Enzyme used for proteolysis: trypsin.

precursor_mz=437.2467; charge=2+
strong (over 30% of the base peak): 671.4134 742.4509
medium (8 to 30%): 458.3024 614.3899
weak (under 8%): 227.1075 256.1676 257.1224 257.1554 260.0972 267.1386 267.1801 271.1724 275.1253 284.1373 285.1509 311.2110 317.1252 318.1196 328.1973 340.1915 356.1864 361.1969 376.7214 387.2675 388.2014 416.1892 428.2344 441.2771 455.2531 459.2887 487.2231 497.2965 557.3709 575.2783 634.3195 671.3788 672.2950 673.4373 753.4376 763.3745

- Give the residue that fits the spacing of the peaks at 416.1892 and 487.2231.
  The residue matching the gap of 71.0339 is alanine (A), residue mass 71.0371.

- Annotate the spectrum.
  y3 +VIR: 387.2675
y4 +A: 458.3024
y5 +V: 557.3709
y6 +G: 614.3899
y7 +G: 671.4134
y8 +A: 742.4509
b4: 317.1252
b5 +V: 416.1892
b6 +A: 487.2231
y2-NH3: 271.1724
y4-NH3: 441.2771
internal AGGV: 285.1509

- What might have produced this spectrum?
  MAGGVAVIR (99%)

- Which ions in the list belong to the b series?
  b4, b5 and b6.

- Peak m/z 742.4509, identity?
  The signal at m/z 742.4509 corresponds to y8, namely the last 8 residues (AGGVAVIR), charge 1+.